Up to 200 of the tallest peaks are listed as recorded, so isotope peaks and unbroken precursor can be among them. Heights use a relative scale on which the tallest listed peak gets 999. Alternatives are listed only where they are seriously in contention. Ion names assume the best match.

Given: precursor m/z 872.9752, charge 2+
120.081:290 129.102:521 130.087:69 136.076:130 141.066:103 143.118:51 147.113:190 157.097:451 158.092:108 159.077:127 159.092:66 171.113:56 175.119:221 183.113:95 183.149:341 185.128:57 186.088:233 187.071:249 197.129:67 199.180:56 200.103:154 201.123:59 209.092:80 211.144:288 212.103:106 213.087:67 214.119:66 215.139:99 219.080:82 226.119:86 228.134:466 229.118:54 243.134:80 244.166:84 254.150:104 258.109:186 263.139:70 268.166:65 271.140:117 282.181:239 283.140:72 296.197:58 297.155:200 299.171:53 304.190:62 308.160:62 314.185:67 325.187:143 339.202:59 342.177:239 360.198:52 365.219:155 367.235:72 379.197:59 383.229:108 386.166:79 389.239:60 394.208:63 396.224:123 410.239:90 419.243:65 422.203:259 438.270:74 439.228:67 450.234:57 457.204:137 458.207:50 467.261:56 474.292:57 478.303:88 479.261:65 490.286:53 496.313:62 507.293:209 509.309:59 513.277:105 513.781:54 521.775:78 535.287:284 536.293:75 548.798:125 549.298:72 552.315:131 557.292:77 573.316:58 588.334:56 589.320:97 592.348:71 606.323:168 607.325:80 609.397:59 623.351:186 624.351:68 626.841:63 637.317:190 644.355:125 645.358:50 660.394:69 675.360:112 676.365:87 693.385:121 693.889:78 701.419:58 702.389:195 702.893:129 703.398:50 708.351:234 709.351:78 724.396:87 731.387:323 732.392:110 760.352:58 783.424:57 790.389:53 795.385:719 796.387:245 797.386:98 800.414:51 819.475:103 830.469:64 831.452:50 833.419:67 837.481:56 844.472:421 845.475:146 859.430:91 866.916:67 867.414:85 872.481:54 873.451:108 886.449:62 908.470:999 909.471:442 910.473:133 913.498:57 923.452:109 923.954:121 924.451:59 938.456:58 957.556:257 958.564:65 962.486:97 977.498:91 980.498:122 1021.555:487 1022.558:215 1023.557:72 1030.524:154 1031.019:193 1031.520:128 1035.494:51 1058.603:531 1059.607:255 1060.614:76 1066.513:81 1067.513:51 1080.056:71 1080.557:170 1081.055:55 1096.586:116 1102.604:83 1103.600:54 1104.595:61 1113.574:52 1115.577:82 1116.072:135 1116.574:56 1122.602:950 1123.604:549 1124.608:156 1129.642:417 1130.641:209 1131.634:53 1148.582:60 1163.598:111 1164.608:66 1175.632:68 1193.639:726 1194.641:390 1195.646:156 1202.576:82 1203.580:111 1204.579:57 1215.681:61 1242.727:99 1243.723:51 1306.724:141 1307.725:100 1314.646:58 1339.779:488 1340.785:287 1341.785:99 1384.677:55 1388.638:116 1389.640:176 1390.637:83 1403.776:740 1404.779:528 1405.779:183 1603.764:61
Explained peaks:
y8	908.470
y10	1122.602
y13	1403.776
y11	1193.639
y7	795.385
y10 isotope	1123.604
y10-CH4SO	1058.603
y13 isotope	1404.779
a2	129.102
y13-CH4SO	1339.779
y9	1021.555
b3	228.134
b2	157.097
y8 isotope	909.471
y16 2+	844.472
y11-CH4SO	1129.642
y11 isotope	1194.641
PL-CO internal	183.149
y7-CH4SO	731.387
PL internal	211.144
y13-CH4SO isotope	1340.785
b6-NH3	535.287
b5-NH3	422.203
y9-CH4SO	957.556
y10-CH4SO isotope	1059.607
y7 isotope	796.387
PLA internal	282.181
b4	342.177
y6	708.351
AN internal	186.088
y1	175.119
y9 isotope	1022.558
y11-CH4SO isotope	1130.641
y13 2+	702.389
y5	637.317
b7	623.351
y13 2nd isotope	1405.779
b7-NH3	606.323
y10 2nd isotope	1124.608
y11 2nd isotope	1195.646
NPL internal	325.187
y12	1306.724
y8 2nd isotope	910.473
b6	552.315
y13 2+ isotope	702.893
SA internal	159.077
y6-CH4SO	644.355
ANPL internal	396.224
y13-H2O 2+	693.385
y7-CH4SO isotope	732.392
PLAT internal	383.229
y1-NH3	158.092
NP internal	212.103
SA-H2O internal	141.066
b9-H2O	819.475
y12 isotope	1307.725
y13-CH4SO 2nd isotope	1341.785
y12-CH4SO	1242.727
TI internal	215.139
y7 2nd isotope	797.386
LS-H2O internal	183.113
b8	724.396
AM(+15.99) internal	219.080
b7-NH3 isotope	607.325
y6 isotope	709.351
y13-H2O 2+ isotope	693.889
y10-CH4SO 2nd isotope	1060.614
b6-NH3 isotope	536.293
ANP internal	283.140
y9 2nd isotope	1023.557
b7 isotope	624.351
y11-H2O	1175.632
TI-H2O internal	197.129
a4	314.185
b5	439.228
y9-CH4SO isotope	958.564
y3	419.243
PLATI internal	496.313
y10-H2O	1104.595
PLATIL internal	609.397
LS internal	201.123
y5-CH4SO	573.316
LA internal	185.128
b9	837.481
VA internal	171.113
y11-CH4SO 2nd isotope	1131.634
VA-CO internal	143.118
y12-CH4SO isotope	1243.723
y13 2+ 2nd isotope	703.398
y6-CH4SO isotope	645.358
Best candidate: GVANPLATILSAAM(+15.99)MLR
Chance of being right: 0.55
Other possibilities: GVANPLATILSAAMM(+15.99)LR, 0.40
The fragments leave the site open.
Protein: 3-isopropylmalate dehydrogenase (leuB3, Q0K8H0); Protein positions: 289-305; Taxon: Cupriavidus necator; Precursor neutral mass: 1743.936 Da

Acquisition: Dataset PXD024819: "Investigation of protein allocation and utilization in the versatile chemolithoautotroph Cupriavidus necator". The origin of the sample is Cupriavidus necator H16. The study asks how the chemolithoautotroph Cupriavidus necator H16 allocates its proteome across growth conditions. Cells were grown in chemostats limited by fructose, formate, succinate or ammonium, with the dilution (growth) rate raised stepwise from 0.05 to 0.25 per hour. Steady-state proteomes were quantified label-free and used to constrain a resource balance analysis model. Conditions of this sample: strain: H16 (DSM 428); genome: GCA_000009285.2; material: whole cells; setting: chemostat steady state; medium: minimal medium, ammonium limitation (fructose carbon source); dilution rate: 0.20 per hour. Digestion enzyme: trypsin. The mass spectrometer used was Q Exactive HF, with HCD as the fragmentation method.